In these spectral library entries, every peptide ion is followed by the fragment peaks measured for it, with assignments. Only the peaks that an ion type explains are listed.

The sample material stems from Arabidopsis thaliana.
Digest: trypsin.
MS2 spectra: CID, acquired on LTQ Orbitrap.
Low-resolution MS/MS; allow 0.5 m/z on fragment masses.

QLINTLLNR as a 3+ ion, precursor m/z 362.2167
201.68	3	y3^2
289.21	6	y2
342.16	65	b6^2
355.30	3	b3
398.84	4	b7^2
402.31	100	y3
515.35	1	y4
552.33	9	b5-H2O
570.33	22	b5
683.35	3	b6
Est. probability: 0.90

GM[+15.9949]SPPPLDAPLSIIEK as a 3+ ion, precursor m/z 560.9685
205.10	4	b2
292.06	9	b3
348.72	8	b7^2
389.26	8	y3
397.33	10	b8-H2O^2
400.39	100	y7^2
406.18	9	b8^2
432.88	45	b9-H2O^2
435.89	27	y8^2
441.80	78	b9^2
486.19	7	b5
490.18	3	b10^2
493.40	15	y9^2
502.36	9	y4
546.78	11	b11^2
581.25	5	b12-H2O^2
583.30	3	b6
589.36	19	y5
646.95	9	y12^2 or b13^2
678.34	7	b7-H2O
695.44	13	y13^2
696.19	17	b7
697.32	2	b7 iso1
702.35	12	y6
739.12	28	y14^2
759.04	8	b15-H2O^2
767.83	6	b15^2
793.31	6	b8-H2O
799.49	100	y7
800.48	27	y7 iso1
811.33	13	b8
864.39	16	b9-H2O
865.44	5	b9-H2O iso1
870.56	7	y8
882.36	26	b9
883.32	7	b9 iso1
985.52	18	y9
986.65	6	y9 iso1
Est. probability: 0.99

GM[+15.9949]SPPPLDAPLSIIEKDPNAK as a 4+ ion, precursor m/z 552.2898
292.12	5	b3
348.69	10	b7^2
371.12	2	b4-H2O
389.29	2	b4
429.38	3	y4
441.72	11	b9^2
442.48	23	y12^3
486.30	8	b5
565.35	2	b6-H2O
583.28	4	b6
614.55	8	y11^2
663.05	78	y12^2
668.29	12	y19^3 or a7
698.74	15	y13^2
756.16	100	y14^2
793.43	3	b8-H2O
811.30	4	b8
812.50	8	y15^2
882.51	2	b9
Est. probability: 0.99